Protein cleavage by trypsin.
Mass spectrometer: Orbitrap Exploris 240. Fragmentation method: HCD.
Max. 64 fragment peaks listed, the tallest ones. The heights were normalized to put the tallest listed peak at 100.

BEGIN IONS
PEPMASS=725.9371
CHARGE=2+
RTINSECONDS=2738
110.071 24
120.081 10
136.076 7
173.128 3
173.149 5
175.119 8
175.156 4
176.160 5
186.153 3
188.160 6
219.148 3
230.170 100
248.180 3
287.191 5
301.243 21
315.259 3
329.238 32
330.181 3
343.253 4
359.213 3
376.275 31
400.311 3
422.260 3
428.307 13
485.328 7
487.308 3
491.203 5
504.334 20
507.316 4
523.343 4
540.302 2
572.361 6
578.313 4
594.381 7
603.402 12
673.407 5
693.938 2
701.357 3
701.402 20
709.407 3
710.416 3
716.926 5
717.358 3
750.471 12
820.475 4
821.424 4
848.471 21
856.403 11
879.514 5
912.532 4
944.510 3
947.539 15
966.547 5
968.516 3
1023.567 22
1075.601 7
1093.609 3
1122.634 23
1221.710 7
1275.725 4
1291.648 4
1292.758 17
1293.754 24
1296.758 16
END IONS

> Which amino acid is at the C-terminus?
Lysine (K)

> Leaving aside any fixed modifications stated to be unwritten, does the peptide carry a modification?
Yes, specifically a TMT 6/10/11-plex tag on the N-terminus and a TMT 6/10/11-plex tag on K9.

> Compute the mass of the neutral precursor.
In daltons, 1449.860, from (m/z − 1.00728) × 2.

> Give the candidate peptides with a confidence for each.
[TMT6plex]-VVGSEFVQK[TMT6plex] (confidence 0.99)

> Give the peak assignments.
y1 at 376.275, y2 at 504.334, y3 at 603.402, y4 at 750.471, y5 at 879.514, y6 at 966.547, y7 at 1023.567, y8 at 1122.634, b1 at 329.238, b2 at 428.307, b3 at 485.328, b4 at 572.361, b5 at 701.402, b6 at 848.471, b7 at 947.539, b8 at 1075.601, y2-NH3 at 487.308, a1 at 301.243, a2 at 400.311, a5 at 673.407, a6 at 820.475, precursor-H2O²⁺ at 716.926, Imm-F at 120.081, intact tag at 230.170

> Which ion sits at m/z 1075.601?
You are looking at b8 at m/z 1075.601, which corresponds to the first 8 residues (VVGSEFVQ), charge 1+.